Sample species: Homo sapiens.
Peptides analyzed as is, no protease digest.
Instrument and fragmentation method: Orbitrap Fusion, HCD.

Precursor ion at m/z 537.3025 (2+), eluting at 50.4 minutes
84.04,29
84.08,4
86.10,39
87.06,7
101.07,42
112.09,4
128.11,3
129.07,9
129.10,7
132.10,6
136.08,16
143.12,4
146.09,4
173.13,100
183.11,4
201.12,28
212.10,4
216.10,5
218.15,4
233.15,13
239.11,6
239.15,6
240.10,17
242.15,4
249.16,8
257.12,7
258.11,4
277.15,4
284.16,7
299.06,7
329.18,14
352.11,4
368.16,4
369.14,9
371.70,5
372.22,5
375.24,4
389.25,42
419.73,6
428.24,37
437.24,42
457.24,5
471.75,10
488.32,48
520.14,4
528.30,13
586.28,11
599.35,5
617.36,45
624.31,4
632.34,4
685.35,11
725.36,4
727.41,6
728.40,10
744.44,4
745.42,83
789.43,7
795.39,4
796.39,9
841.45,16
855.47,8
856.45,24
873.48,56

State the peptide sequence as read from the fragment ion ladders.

Neutral mass 1072.590 Da (precursor m/z 537.3025, 2+).

Here is the y series, read from the C-terminus and starting from water plus a proton (19.018):
y1 132.10: +113.08 = L/I
y2 233.15: +101.05 = T
y3 389.25: +156.10 = R
y4 488.32: +99.07 = V
y5 617.36: +129.04 = E
y6 745.42: +128.06 = Q
y7 873.48: +128.06 = Q
Mass difference, last y ion to MH+: 200.12 = possibly L/I + S, or T + V

b ladder, read from the N-terminal end, beginning with a proton (1.007):
b2 201.12: +200.11 = possibly L/I + S, or T + V
b3 329.18: +128.06 = Q
b4 457.24: +128.06 = Q
b5 586.28: +129.04 = E
b6 685.35: +99.07 = V
b7 841.45: +156.10 = R
Last b -> MH+ - H2O (whole peptide): 214.14 = possibly L/I + T

From these steps alone: <200.11>QQEVRTL. L is written for L/I.

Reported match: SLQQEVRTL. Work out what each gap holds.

SL weighs 200.116, for the gap of 200.11.
Its calculated mass is 1072.588 Da, and the precursor gives 1072.590.

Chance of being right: 99%
Matched peaks: y1+ = 132.10, y2+ = 233.15, y3+ = 389.25, y4+ = 488.32, y5+ = 617.36, y6+ = 745.42, y7+ = 873.48, y7++ = 437.24, b2+ = 201.12, b3+ = 329.18, b4+ = 457.24, b5+ = 586.28, b6+ = 685.35, b7+ = 841.45, b8++ = 471.75, y3-NH3+ = 372.22, y5-H2O+ = 599.35, y6-H2O+ = 727.41, y6-NH3+ = 728.40, y7-H2O+ = 855.47, y7-NH3+ = 856.45, y7-H2O++ = 428.24, b2-H2O+ = 183.11, a2+ = 173.13, parent-H2O++ = 528.30, internal QE-H2O = 240.10, internal LQ = 242.15, internal QQ = 257.12, internal QE = 258.11, imm(E-H2O) = 84.04, imm(L/I) = 86.10, imm(Q) = 101.07, imm(R-NH3) = 112.09